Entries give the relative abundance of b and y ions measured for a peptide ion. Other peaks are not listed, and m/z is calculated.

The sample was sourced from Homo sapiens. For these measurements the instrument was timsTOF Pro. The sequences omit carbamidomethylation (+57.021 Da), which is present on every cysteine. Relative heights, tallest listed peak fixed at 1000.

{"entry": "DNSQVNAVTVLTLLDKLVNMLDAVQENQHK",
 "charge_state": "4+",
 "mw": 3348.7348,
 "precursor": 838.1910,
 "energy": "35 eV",
 "Mz": [230.077, 284.172, 317.109, 412.230, 441.725, 445.168, 477.244, 526.273, 534.757, 544.236, 591.299, 655.316, 656.819, 658.279, 729.316, 783.374, 828.385, 882.443, 883.965, 929.432, 941.478, 953.480, 962.541, 998.020, 1054.562, 1068.507, 1105.086, 1161.628, 1181.591, 1211.162, 1242.632, 1261.686, 1311.220, 1312.631, 1346.739, 1348.220, 1355.717, 1403.760, 1426.674, 1453.294, 1525.743],
 "height": [1000, 835, 549, 615, 505, 561, 615, 231, 747, 561, 385, 110, 275, 549, 505, 681, 231, 352, 681, 461, 517, 231, 132, 571, 747, 330, 99, 703, 110, 352, 450, 835, 967, 264, 604, 253, 121, 417, 253, 692, 110],
 "ann": ["b2", "y2", "b3", "y3", "y7^2+", "b4", "y8^2+", "y4", "y9^2+", "b5", "y10^2+", "y5", "y11^2+", "b6", "b7", "y6", "b8", "y7", "y15^2+", "b9", "y16^2+", "y8", "b18^2+", "y17^2+", "y18^2+", "y9", "y19^2+", "y20^2+", "y10", "y21^2+", "b12", "y22^2+", "y23^2+", "y11", "y24^2+", "b25^2+", "b13", "y25^2+", "y12", "y26^2+", "y13"]}

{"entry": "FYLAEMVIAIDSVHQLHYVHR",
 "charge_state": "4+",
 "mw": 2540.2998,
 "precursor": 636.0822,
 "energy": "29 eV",
 "Mz": [311.139, 411.246, 545.289, 574.310, 711.369, 752.394, 755.343, 844.455, 854.412, 893.989, 952.511, 1089.570, 1275.671],
 "height": [279, 488, 546, 744, 267, 1000, 116, 442, 128, 279, 267, 430, 674],
 "ann": ["b2", "y3", "y8^2+", "y4", "y5", "y12^2+", "b6", "y14^2+", "b7", "y15^2+", "y7", "y8", "y10"]}

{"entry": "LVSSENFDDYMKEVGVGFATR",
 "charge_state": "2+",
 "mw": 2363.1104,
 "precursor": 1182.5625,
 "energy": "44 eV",
 "Mz": [551.294, 630.309, 707.383, 806.452, 892.405, 935.495, 1007.432, 1194.630, 1357.693, 1429.630, 1558.673, 1587.747, 1657.741],
 "height": [177, 1000, 471, 686, 921, 1000, 921, 177, 373, 392, 882, 196, 177],
 "ann": ["y5", "b6", "y7", "y8", "b8", "y9", "b9", "y11", "y12", "b12", "b13", "y14", "b14"]}

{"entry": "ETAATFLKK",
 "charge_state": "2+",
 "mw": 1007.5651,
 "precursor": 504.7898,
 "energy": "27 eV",
 "Mz": [275.208, 302.135, 388.292, 535.360, 636.408, 707.445, 734.372, 778.482, 862.467, 879.530],
 "height": [457, 60, 324, 311, 1000, 464, 139, 391, 212, 126],
 "ann": ["y2", "b3", "y3", "y4", "y5", "y6", "b7", "y7", "b8", "y8"]}

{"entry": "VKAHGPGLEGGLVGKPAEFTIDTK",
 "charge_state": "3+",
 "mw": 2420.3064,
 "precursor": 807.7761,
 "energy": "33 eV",
 "Mz": [248.160, 436.267, 493.288, 558.812, 603.822, 608.346, 636.857, 700.904, 738.409, 760.446, 766.920, 965.020, 993.531, 1003.532, 1021.520, 1030.070, 1062.060, 1087.584, 1116.616, 1138.108, 1149.615, 1206.636, 1215.684, 1272.706, 1400.801],
 "height": [852, 406, 784, 284, 487, 973, 500, 581, 743, 311, 729, 784, 459, 122, 567, 622, 473, 122, 527, 1000, 270, 514, 284, 135, 176],
 "ann": ["y2", "b4", "b5", "b12^2+", "y11^2+", "b13^2+", "b14^2+", "b15^2+", "y14^2+", "b8", "y15^2+", "y19^2+", "y20^2+", "b11", "y9", "b21^2+", "y21^2+", "b22^2+", "b12", "b23^2+", "y10", "y11", "b13", "b14", "b15"]}

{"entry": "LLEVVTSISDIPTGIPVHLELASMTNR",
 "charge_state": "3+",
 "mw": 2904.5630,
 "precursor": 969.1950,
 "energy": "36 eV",
 "Mz": [356.218, 390.210, 455.286, 554.355, 586.298, 608.282, 655.403, 684.359, 742.435, 769.411, 792.403, 855.519, 868.462, 921.446, 925.004, 942.551, 982.517, 1026.033, 1057.578, 1057.591, 1082.575, 1126.091, 1170.662, 1176.615, 1226.149, 1270.657, 1275.683],
 "height": [475, 545, 576, 273, 838, 394, 434, 626, 586, 424, 101, 313, 1000, 263, 646, 323, 849, 717, 323, 111, 748, 434, 91, 515, 606, 101, 91],
 "ann": ["b3", "y3", "b4", "b5", "y10^2+", "y5", "b6", "y12^2+", "b7", "y14^2+", "y7", "b8", "y16^2+", "y8", "y17^2+", "b9", "y18^2+", "y19^2+", "b10", "b20^2+", "y20^2+", "y21^2+", "b11", "y22^2+", "y23^2+", "y11", "y24^2+"]}

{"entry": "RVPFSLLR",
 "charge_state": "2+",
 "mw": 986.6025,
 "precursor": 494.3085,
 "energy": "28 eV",
 "Mz": [256.177, 288.203, 401.287, 488.319, 500.298, 587.330, 635.388, 700.414, 732.440, 813.498, 831.509],
 "height": [283, 190, 290, 208, 190, 581, 208, 380, 1000, 315, 484],
 "ann": ["b2", "y2", "y3", "y4", "b4", "b5", "y5", "b6", "y6", "b7", "y7"]}

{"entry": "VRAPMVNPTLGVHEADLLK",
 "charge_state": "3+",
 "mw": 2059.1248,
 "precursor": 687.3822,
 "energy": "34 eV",
 "Mz": [260.197, 278.157, 373.281, 413.227, 424.267, 462.761, 483.763, 488.308, 491.272, 540.305, 547.814, 555.307, 559.345, 568.816, 646.864, 654.376, 686.880, 688.388, 751.401, 768.419, 825.446, 844.433, 900.975, 924.515, 957.517, 966.519, 981.536, 1079.603, 1094.620, 1136.625, 1195.668, 1235.693, 1292.721],
 "height": [163, 510, 313, 422, 177, 245, 279, 259, 605, 367, 61, 1000, 367, 347, 82, 136, 694, 524, 184, 551, 272, 415, 367, 68, 122, 503, 320, 170, 190, 286, 252, 102, 170],
 "ann": ["y2", "b5^2+", "y3", "y7^2+", "b4", "y8^2+", "b9^2+", "y4", "y9^2+", "b10^2+", "y10^2+", "b5", "y5", "b11^2+", "y12^2+", "b6", "b13^2+", "y6", "b14^2+", "b7", "y7", "b16^2+", "b17^2+", "y8", "b18^2+", "b9", "y9", "b10", "y10", "b11", "y11", "b12", "y12"]}

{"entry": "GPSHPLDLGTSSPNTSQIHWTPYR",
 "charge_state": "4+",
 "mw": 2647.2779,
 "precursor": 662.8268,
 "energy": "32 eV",
 "Mz": [379.172, 430.214, 435.235, 536.283, 589.309, 644.825, 701.847, 704.336, 722.362, 731.352, 750.373, 793.889, 817.420, 838.897, 859.421, 874.442, 972.505, 1100.564, 1149.553],
 "height": [1000, 132, 460, 474, 513, 579, 803, 474, 605, 355, 434, 645, 803, 540, 132, 132, 276, 145, 250],
 "ann": ["b4", "y6^2+", "y3", "y4", "b6", "y10^2+", "y11^2+", "b7", "y5", "b15^2+", "y12^2+", "y13^2+", "b8", "b17^2+", "y6", "b9", "y7", "y8", "b12"]}

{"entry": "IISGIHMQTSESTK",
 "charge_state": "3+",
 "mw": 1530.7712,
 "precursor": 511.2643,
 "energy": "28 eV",
 "Mz": [227.175, 248.160, 335.193, 456.211, 464.235, 524.740, 551.267, 581.282, 609.793, 621.372, 652.315, 653.309, 709.851, 780.373, 911.414, 1048.473, 1218.578],
 "height": [761, 495, 257, 229, 569, 449, 495, 211, 1000, 376, 495, 596, 542, 367, 486, 395, 339],
 "ann": ["b2", "y2", "y3", "y8^2+", "y4", "y9^2+", "y5", "y10^2+", "y11^2+", "b6", "y6", "y12^2+", "y13^2+", "y7", "y8", "y9", "y11"]}

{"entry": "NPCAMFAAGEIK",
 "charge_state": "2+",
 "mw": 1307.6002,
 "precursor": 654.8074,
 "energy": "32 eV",
 "Mz": [372.134, 389.239, 446.261, 517.298, 574.211, 588.335, 735.404, 866.444, 937.481, 1097.512],
 "height": [450, 817, 183, 667, 417, 483, 1000, 633, 917, 633],
 "ann": ["b3", "y3", "y4", "y5", "b5", "y6", "y7", "y8", "y9", "y10"]}

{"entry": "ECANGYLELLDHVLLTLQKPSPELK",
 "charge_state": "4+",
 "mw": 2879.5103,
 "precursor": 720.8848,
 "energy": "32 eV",
 "Mz": [260.197, 290.081, 520.311, 532.182, 573.324, 627.377, 670.377, 683.919, 695.245, 798.472, 801.983, 859.496, 916.038, 926.531, 937.372, 972.580, 1037.101, 1093.643, 1140.662, 1163.540, 1175.175, 1203.686, 1253.746],
 "height": [303, 598, 268, 420, 205, 170, 1000, 428, 428, 339, 295, 643, 357, 688, 89, 330, 688, 411, 170, 518, 447, 98, 188],
 "ann": ["y2", "b2", "y9^2+", "b5", "y5", "y11^2+", "y6", "y12^2+", "b6", "y7", "y14^2+", "y15^2+", "y16^2+", "y8", "b8", "y17^2+", "y18^2+", "y19^2+", "y10", "b10", "y20^2+", "y21^2+", "y11"]}

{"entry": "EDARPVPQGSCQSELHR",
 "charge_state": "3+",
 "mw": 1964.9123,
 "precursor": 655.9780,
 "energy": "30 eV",
 "Mz": [312.178, 383.198, 385.201, 425.262, 447.227, 465.217, 472.215, 475.738, 519.254, 537.243, 554.305, 569.268, 599.269, 641.337, 649.799, 668.336, 706.815, 769.395, 827.878, 893.448, 929.426, 950.469, 1016.458, 1037.501, 1073.479, 1197.532, 1201.538, 1298.591, 1494.712],
 "height": [243, 628, 622, 157, 1000, 421, 271, 164, 414, 764, 793, 86, 329, 414, 514, 286, 229, 229, 443, 536, 71, 343, 136, 136, 350, 279, 64, 221, 64],
 "ann": ["y2", "b7^2+", "y6^2+", "y3", "b8^2+", "y7^2+", "b4", "b9^2+", "b10^2+", "y9^2+", "y4", "b5", "b11^2+", "y5", "y11^2+", "b6", "b13^2+", "y6", "b15^2+", "b8", "y7", "b9", "y8", "b10", "y9", "b11", "y10", "y11", "y13"]}